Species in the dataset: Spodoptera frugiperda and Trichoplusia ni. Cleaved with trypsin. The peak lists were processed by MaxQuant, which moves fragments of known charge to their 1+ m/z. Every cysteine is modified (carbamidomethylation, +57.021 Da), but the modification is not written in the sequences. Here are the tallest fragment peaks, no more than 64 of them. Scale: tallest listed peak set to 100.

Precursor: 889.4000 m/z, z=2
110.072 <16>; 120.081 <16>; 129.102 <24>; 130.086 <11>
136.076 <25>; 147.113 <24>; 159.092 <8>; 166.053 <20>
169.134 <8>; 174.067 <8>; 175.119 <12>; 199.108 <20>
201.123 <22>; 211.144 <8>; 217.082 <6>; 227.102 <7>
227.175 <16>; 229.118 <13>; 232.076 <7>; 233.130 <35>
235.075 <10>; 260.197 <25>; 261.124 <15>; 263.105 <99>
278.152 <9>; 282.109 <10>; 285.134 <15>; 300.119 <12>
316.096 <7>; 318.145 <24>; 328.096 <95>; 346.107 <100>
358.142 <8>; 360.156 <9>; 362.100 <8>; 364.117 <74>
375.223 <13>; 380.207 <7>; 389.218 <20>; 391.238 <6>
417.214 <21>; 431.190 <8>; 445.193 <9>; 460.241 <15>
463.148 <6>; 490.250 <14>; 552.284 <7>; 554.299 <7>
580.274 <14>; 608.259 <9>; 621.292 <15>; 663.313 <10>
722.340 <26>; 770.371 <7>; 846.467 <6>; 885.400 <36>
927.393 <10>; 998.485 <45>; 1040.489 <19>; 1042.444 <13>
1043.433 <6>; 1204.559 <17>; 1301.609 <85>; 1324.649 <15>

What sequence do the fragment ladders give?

Taking the precursor at m/z 889.4000 with its charge of 2+, we get a neutral mass of 1776.785 Da.

y-ion series, C-terminus onward, starting at 19.018 (water plus a proton):
y1 147.113: +128.095 = K
y2 260.197: +113.084 = L/I
y3 375.223: +115.026 = D
y4 490.250: +115.027 = D
y5 621.292: +131.042 = M
y6 722.340: +101.048 = T
y7 885.400: +163.060 = Y
y(n) 1204.559: +319.159 = a mass that would fit R + Y
y(n) 1301.609: +97.050 = P
The last y ion falls 476.18 short of MH+, which corresponds to a gap of unknown composition

b-ion series, N-terminus onward, starting at 1.007 (a proton):
b2 217.082: +216.075 = a mass that would fit D + T, or E + S
b3 364.117: +147.035 = M(+15.99)

Joining the ladders at b 364.117 and y 1301.609: 113.07 = L/I

Reading, N- to C-terminus: (216.075 Da)M[Oxidation]LP(319.159 Da)YTMDDLK (unresolved stretches are given as masses). Mass does not tell L from I, so L stands for either.

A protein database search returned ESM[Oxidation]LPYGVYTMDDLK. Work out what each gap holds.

- ES: calculated 216.075, observed 216.075
- YGV: calculated 319.153, observed 319.159
Calculated mass 1776.795 Da; observed 1776.785 Da.

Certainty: 0.90
Annotation: b3-18 = 346.11 | y11 = 1301.61 | b3 = 364.12 | y7 = 885.40 | y6 = 722.34 | immonium Y = 136.08 | y2 = 260.20 | y1-18 = 129.10 | y1 = 147.11 | int. PYG = 318.15 | int. PYGV = 417.21 | y10 = 1204.56 | y5 = 621.29 | y4 = 490.25 | int. PYGVY = 580.27 | y3 = 375.22 | b3-64 = 300.12 | y1-17 = 130.09 | int. MDD = 362.10 | int. TMDD = 463.15 | b2 = 217.08